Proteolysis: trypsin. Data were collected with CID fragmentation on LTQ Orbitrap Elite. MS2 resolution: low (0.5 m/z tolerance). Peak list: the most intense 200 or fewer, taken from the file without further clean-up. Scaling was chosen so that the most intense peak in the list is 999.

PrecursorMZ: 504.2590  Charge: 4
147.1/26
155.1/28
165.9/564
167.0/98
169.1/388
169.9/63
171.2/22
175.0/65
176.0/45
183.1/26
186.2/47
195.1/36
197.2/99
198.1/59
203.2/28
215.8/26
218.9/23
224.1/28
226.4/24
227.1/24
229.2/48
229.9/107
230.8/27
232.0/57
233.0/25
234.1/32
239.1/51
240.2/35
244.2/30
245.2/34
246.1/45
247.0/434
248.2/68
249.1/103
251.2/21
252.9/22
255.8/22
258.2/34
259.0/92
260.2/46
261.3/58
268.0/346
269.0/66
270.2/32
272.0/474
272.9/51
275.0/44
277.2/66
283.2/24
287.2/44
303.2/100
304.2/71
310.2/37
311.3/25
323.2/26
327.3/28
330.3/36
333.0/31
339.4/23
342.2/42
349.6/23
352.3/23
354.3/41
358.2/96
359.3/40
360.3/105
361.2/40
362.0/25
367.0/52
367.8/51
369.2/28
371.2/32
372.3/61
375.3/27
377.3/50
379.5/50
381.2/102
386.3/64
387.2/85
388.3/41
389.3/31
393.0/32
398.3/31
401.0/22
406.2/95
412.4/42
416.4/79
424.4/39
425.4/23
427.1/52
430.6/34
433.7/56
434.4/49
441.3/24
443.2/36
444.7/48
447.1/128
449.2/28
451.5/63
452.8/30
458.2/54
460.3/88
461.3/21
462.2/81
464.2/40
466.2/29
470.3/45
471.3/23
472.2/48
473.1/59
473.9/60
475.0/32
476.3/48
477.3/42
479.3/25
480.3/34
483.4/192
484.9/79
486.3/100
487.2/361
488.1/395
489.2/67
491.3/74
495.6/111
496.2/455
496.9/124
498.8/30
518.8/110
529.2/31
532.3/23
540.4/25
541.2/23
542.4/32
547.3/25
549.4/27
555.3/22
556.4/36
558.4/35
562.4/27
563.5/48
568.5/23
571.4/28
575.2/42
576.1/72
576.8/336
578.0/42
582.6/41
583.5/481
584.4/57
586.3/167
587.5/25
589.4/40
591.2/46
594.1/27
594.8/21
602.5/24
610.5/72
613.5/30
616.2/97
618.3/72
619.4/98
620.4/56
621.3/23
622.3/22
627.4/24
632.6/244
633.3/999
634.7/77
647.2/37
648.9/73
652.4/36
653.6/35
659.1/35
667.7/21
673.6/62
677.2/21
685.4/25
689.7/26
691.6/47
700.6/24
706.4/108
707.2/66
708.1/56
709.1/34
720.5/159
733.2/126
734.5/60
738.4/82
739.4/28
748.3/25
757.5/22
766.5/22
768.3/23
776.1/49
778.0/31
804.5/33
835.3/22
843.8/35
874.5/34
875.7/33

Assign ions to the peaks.
y4 447.1, y6 +GD 619.4, y7 +N 733.2, y9²⁺ +M(ox)I 496.9, y17³⁺ 616.2, b2 +AP 169.1, b3 +V 268.0

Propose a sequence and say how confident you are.
APVPVYAHVSM(ox)INGDDGKK (95%)